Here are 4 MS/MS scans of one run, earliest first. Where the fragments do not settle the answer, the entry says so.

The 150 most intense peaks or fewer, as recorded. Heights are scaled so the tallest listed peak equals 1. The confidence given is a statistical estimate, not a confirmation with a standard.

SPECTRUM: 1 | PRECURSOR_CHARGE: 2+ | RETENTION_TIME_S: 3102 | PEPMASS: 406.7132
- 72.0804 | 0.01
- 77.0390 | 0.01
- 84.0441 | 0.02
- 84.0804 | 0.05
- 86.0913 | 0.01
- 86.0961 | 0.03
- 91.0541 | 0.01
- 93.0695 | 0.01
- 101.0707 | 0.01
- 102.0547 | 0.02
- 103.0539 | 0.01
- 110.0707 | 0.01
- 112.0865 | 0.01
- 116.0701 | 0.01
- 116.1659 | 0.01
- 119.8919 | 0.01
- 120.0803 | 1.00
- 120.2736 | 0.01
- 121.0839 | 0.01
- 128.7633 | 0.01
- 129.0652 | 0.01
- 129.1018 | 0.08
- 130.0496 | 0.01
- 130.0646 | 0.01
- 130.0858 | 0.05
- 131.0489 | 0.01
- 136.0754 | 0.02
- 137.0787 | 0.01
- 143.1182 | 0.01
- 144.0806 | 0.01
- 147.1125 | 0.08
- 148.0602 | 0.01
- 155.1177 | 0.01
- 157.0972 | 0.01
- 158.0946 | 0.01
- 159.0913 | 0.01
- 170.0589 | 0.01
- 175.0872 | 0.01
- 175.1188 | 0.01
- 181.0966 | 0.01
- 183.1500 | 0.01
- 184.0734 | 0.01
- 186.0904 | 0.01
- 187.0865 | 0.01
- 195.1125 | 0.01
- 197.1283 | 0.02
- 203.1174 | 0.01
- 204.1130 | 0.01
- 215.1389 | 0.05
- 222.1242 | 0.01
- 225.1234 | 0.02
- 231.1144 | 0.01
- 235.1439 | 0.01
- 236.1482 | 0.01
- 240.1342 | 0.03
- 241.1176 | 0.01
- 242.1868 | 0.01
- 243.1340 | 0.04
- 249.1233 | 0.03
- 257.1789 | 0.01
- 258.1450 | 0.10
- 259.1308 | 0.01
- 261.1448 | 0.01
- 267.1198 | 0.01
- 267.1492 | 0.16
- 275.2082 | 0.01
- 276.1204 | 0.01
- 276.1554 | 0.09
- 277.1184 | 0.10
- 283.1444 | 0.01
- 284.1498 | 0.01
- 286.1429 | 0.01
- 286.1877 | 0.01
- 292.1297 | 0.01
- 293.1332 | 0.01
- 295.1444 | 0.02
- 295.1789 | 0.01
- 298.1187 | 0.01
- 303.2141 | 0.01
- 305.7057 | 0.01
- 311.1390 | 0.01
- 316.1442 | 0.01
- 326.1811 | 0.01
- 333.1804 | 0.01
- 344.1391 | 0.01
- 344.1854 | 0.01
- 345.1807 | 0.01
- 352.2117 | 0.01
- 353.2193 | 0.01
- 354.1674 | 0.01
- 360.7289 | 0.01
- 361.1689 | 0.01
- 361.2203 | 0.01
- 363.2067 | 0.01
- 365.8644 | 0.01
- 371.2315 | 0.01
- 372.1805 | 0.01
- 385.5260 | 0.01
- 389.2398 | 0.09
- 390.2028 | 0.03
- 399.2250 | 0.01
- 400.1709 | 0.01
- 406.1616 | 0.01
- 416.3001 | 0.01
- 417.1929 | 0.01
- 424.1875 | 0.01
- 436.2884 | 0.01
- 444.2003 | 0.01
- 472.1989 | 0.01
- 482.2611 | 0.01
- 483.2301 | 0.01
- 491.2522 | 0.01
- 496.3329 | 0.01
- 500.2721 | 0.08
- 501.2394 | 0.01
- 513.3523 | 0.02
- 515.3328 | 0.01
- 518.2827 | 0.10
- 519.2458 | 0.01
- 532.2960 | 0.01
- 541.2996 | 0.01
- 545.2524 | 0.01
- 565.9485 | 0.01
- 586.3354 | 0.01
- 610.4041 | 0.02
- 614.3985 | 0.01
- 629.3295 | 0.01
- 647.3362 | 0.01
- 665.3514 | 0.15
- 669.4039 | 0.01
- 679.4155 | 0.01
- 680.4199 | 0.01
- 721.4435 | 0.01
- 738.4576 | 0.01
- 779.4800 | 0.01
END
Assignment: not identified

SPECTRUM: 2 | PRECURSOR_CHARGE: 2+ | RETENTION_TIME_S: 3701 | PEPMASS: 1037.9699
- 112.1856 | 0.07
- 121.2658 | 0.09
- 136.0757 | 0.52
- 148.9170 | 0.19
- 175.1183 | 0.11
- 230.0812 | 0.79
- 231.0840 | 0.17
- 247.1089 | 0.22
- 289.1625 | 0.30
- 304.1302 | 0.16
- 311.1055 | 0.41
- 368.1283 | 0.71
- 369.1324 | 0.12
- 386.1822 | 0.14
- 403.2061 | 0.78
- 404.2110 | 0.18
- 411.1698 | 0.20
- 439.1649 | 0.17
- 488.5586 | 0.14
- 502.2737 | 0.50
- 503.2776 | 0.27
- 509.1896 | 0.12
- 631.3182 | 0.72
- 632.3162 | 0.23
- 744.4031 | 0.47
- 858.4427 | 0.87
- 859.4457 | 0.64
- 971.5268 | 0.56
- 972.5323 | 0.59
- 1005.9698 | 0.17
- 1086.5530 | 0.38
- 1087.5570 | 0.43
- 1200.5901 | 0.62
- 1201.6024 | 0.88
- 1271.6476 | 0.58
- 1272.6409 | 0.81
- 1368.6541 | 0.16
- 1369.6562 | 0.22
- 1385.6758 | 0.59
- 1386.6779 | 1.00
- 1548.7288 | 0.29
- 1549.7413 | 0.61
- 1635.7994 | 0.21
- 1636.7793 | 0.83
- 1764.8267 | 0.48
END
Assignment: no confident match

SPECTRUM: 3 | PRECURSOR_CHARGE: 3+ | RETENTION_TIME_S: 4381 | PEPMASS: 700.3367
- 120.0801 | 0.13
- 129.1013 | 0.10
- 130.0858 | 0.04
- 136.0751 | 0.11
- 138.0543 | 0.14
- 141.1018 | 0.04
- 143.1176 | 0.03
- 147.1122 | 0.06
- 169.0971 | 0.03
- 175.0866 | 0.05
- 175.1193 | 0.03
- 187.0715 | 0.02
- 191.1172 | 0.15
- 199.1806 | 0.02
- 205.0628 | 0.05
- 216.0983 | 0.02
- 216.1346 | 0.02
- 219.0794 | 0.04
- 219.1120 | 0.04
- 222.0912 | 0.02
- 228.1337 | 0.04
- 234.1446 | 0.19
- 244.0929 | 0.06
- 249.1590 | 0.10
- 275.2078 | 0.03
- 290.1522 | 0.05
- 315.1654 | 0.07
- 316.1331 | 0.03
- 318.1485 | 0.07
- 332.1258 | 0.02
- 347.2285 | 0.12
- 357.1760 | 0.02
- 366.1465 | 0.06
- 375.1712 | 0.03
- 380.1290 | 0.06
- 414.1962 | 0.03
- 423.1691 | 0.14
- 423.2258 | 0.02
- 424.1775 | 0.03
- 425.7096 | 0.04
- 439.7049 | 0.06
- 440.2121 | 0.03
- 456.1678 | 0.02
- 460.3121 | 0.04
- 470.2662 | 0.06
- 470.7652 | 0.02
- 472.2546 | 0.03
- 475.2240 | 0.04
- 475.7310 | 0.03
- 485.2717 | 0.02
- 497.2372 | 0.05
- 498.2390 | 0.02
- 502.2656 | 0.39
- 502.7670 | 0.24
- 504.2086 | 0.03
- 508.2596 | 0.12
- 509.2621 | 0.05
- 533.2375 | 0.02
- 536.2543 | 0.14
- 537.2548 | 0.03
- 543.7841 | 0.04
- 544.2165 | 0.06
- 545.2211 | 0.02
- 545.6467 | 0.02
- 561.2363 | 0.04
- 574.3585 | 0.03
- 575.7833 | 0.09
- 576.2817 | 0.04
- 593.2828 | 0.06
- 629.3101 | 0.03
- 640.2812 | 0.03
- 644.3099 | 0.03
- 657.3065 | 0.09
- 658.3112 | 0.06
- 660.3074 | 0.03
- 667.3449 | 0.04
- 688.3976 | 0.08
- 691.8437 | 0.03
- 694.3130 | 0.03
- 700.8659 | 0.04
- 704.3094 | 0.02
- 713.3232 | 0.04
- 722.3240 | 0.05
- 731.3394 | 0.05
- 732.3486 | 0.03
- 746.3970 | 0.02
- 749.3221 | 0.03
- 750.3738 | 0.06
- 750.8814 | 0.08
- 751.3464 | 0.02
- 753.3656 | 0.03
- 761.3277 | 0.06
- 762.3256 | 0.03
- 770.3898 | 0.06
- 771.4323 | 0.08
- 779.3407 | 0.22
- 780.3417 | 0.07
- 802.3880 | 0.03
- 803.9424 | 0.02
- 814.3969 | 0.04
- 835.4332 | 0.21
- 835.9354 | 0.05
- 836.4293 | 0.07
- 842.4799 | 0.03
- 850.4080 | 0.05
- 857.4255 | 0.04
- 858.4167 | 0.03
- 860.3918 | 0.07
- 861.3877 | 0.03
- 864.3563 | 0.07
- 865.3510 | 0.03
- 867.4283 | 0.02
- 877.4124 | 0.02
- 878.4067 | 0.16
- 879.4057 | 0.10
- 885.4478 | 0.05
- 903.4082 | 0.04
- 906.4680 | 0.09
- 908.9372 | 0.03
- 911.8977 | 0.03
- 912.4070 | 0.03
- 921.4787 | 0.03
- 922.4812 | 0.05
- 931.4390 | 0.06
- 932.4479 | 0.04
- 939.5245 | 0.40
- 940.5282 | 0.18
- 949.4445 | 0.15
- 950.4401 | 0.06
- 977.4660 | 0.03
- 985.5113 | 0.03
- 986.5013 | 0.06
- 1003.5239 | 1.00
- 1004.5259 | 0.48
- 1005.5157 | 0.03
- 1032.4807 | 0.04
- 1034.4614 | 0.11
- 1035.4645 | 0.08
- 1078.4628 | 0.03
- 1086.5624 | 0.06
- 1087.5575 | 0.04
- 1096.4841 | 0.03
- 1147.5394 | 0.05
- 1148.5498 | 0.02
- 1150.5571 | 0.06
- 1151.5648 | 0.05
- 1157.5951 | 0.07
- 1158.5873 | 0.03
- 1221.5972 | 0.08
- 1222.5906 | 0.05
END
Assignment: no reliable match

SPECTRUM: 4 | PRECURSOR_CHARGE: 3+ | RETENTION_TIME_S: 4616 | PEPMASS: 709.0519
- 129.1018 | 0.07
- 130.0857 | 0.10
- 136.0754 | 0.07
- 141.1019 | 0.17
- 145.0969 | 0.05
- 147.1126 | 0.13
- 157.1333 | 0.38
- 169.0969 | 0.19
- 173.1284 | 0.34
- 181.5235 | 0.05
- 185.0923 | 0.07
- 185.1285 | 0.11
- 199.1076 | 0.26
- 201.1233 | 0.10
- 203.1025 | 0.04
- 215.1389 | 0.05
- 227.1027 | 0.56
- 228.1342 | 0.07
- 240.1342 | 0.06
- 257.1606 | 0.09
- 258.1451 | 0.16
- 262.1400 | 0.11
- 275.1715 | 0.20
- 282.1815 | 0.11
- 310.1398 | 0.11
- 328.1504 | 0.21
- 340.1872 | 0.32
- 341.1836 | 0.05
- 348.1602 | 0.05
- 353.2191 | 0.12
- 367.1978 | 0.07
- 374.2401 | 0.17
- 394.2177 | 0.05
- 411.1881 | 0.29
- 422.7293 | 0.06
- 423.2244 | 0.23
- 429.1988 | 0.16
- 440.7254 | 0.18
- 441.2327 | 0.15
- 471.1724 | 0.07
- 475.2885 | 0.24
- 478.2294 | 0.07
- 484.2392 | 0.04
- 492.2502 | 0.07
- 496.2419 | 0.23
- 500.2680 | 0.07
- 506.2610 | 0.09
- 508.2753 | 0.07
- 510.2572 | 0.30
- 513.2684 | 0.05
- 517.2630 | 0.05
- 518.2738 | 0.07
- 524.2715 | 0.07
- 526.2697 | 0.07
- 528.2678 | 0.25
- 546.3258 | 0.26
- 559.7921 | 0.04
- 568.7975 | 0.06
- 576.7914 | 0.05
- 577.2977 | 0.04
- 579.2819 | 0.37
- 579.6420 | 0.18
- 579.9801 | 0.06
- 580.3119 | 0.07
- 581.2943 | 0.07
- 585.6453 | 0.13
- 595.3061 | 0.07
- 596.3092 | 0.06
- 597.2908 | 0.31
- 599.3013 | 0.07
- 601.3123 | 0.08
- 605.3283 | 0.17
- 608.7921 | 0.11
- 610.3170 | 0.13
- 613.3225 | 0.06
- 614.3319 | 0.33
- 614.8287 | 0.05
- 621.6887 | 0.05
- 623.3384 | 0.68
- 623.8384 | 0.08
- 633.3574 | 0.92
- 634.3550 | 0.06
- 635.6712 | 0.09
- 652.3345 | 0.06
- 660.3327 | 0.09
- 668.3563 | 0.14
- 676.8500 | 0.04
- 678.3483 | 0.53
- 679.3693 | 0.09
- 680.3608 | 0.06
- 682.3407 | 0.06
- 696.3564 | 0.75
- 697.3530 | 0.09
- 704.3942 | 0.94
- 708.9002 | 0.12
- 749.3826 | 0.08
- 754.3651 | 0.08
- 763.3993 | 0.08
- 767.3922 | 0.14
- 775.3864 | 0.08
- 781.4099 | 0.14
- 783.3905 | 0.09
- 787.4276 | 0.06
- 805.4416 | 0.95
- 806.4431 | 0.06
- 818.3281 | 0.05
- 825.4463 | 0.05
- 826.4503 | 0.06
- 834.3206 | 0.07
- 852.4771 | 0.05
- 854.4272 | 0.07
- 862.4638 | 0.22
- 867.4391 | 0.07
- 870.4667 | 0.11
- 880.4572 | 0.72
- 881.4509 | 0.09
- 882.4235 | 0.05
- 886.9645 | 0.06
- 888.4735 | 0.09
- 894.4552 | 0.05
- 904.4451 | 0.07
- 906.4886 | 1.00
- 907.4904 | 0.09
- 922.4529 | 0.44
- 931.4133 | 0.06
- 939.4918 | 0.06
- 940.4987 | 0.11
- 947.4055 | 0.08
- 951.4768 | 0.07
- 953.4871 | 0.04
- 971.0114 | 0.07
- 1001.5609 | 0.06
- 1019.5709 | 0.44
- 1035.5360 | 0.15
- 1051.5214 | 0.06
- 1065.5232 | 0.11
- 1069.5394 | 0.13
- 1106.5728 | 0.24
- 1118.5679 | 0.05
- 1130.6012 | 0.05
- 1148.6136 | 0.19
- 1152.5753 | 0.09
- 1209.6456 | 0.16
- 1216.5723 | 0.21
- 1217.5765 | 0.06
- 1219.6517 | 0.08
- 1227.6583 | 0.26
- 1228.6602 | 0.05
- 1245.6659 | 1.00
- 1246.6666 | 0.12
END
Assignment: no confident match

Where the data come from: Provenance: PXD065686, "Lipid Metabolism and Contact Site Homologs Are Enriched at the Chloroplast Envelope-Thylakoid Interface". The sample material stems from Lathyrus oleraceus. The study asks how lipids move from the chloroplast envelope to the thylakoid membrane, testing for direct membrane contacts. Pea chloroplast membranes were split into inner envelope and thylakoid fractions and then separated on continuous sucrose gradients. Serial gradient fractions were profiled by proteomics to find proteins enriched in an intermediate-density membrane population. Conditions of this sample: material: chloroplast membrane fraction; extract: sucrose gradient membrane fraction, in-gel tryptic digest. Protein cleavage by trypsin. MS instrument: Orbitrap Eclipse.